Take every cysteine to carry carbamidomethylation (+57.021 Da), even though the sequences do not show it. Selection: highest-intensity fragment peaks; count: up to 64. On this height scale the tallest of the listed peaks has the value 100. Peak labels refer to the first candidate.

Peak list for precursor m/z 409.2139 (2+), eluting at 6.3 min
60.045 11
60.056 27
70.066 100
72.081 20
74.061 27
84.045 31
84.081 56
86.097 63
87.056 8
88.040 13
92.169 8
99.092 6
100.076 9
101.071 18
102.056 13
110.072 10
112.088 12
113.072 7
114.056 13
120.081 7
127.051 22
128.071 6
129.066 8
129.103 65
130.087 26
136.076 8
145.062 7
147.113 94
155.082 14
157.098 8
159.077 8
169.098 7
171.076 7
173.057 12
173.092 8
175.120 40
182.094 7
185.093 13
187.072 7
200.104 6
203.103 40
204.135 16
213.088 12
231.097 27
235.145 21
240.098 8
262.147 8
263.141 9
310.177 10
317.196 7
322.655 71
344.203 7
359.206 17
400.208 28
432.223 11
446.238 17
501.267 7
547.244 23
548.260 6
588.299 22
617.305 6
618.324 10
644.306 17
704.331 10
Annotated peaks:
- y1, 175.120
- y3, 359.206
- y4, 446.238
- y6, 618.324
- b2, 200.104
- b2-18, 182.094
- a1, 101.071
- precursor-18^2+, 400.208
- imm. S, 60.045
- imm. P, 70.066
- imm. T, 74.061
- imm. Q-17, 84.045
- imm. R-17, 112.088
Candidate peptides:
* QAATSPSR (probable)
Mods: none; Elemental formula: C32H56N12O13; Precursor mass error: +5.2 ppm; Intensity explained: 26%; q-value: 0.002; Source protein: Immunoglobulin superfamily member 8 (Igsf8, Q8R366); Position in protein: 164-171; Residues whose order the peaks leave open: Q1-A2, A3-T4, P6-S7

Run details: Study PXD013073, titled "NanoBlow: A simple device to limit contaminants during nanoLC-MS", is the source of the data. The origin of the sample is Mus musculus. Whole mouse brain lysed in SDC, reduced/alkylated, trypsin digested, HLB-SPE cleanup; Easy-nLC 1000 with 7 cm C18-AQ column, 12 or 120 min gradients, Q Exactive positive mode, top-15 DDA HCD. Peptides were generated by digestion with trypsin. Which instrument and fragmentation? Q Exactive and HCD.